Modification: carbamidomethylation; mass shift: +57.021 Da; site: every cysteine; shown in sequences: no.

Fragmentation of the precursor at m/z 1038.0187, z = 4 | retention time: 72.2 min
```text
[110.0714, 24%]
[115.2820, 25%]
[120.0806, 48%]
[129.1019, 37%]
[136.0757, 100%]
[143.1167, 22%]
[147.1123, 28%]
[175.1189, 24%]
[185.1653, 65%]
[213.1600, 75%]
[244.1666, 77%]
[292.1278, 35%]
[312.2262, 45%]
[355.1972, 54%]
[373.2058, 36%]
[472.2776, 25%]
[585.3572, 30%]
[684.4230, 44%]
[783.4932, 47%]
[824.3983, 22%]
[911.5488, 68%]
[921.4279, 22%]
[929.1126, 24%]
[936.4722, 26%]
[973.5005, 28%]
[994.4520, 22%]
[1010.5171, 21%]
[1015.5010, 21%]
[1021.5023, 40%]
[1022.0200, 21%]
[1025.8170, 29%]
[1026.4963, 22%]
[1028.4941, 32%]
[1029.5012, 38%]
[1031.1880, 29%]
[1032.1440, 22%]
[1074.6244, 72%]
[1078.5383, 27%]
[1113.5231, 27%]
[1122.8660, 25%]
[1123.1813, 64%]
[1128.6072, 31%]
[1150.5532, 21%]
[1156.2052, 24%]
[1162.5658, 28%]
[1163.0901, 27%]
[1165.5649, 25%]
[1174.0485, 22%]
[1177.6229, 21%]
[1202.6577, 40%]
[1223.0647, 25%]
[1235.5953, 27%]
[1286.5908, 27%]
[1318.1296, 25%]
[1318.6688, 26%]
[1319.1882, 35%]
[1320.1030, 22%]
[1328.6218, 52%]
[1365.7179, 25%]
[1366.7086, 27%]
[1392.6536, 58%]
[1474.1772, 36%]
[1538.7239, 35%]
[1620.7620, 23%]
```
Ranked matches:
1. VLVLDDTNHERERLDQLFEM(+15.99)ADQYQYQVVLVEPK - fairly confident
Modified residues: oxidation on M20 | Elemental formula: C183H286N48O60S | Monoisotopic mass: 4148.0525 Da | Cleavages seen: 16 of 33 | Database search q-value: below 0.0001 | Protein: 2',3'-cyclic-nucleotide 3'-phosphodiesterase (Cnp, P16330) | Protein positions: 117-150 | Organism: Mus musculus | Precursor neutral mass: 4148.046 Da
Peaks accounted for: y1+ at 147.1123, y2+ at 244.1666, y3+ at 373.2058, y4+ at 472.2776, y5+ at 585.3572, y6+ at 684.4230, y7+ at 783.4932, y8+ at 911.5488, y9+ at 1074.6244, y10+ at 1202.6577, y11+ at 1365.7179, y28+++ at 1165.5649, b2+ at 213.1600, b3+ at 312.2262, b20++ at 1235.5953, b22++ at 1328.6218, b23++ at 1392.6536, b24++ at 1474.1772, b25+++ at 1025.8170, b27+++ at 1122.8660, y1-H2O+ at 129.1019, y3-H2O+ at 355.1972, b17-NH3++ at 1015.5010, b22-NH3++ at 1320.1030, a2+ at 185.1653, precursor-CH4SO++++ at 1022.0200, int QY at 292.1278, imm. H at 110.0714, imm. F at 120.0806, imm. Y at 136.0757

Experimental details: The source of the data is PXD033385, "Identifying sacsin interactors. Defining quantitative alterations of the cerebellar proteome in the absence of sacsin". Species in the dataset: Homo sapiens and Mus musculus. Recorded for this sample: strain: C57BL/6; material: cerebellum; genotype: Sacs knockout; extract: whole tissue lysate (8 M urea); method: Orbitrap Exploris 480. Enzyme: trypsin. MS2 fragmentation method: HCD.